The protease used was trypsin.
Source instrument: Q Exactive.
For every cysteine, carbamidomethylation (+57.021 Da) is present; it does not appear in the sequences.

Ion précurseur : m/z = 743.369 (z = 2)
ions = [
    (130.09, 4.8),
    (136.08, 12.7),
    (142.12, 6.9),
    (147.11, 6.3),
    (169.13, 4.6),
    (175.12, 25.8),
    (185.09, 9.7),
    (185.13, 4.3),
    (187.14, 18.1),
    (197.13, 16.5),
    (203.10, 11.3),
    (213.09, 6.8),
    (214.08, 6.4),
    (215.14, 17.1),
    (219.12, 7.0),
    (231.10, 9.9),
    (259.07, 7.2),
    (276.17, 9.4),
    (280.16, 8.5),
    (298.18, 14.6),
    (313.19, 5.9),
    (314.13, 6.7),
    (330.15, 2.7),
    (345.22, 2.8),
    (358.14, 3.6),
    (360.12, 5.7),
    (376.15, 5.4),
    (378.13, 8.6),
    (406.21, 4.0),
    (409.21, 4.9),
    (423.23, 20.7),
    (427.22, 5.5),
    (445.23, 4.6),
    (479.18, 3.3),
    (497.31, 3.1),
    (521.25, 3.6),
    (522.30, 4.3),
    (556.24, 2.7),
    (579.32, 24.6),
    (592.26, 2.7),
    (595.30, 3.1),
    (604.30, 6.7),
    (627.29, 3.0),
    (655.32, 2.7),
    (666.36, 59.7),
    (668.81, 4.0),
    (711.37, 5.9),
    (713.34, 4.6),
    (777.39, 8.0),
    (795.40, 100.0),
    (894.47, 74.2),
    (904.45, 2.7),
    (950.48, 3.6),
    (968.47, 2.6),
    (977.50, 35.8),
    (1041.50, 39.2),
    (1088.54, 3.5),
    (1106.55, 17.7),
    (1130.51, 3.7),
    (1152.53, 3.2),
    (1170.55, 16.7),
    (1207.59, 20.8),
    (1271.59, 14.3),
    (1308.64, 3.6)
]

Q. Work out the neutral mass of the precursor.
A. Neutral mass = 2 × (m/z − 1.00728) = 1484.723 Da.

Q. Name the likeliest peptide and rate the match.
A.
1) ITTEM[Oxidation]VESGVFTR (secure)

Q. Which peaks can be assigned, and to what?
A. 175.12: y1 +R, 276.17: y2 +T, 423.23: y3 +F, 522.30: y4 +V, 579.32: y5 +G, 666.36: y6 +S, 795.40: y7 +E, 894.47: y8 +V, 1041.50: y9 +M[Oxidation], 521.25: y9(2+), 1170.55: y10 +E, 1271.59: y11 +T, 215.14: b2 +IT, 445.23: b4 +TE, 592.26: b5 +M[Oxidation], 406.21: y3-NH3, 777.39: y7-H2O, 977.50: y9-CH4SO, 1106.55: y10-CH4SO, 1152.53: y10-H2O, 1207.59: y11-CH4SO, 627.29: y11-H2O(2+), 1308.64: y12-CH4SO, 197.13: b2-H2O, 298.18: b3-H2O, 427.22: b4-H2O, 187.14: a2, 711.37: precursor-CH4SO(2+), 185.09: int. TT-H2O, 203.10: int. TT, 213.09: int. TE-H2O, 231.10: int. TE, 358.14: int. EM[Oxidation]V-H2O, 360.12: int. TEM[Oxidation]-H2O, 376.15: int. EM[Oxidation]V, 378.13: int. TEM[Oxidation], 479.18: int. TTEM[Oxidation]

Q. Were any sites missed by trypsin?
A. It has none.

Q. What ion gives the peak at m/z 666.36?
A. The ion y6 gives the peak at m/z 666.36; it corresponds to the last 6 residues (SGVFTR), charge 1+.

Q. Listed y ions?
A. y1, y2, y3, y4, y5, y6, y7, y8, y9, y10 and y11.

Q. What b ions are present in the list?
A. b2, b4 and b5.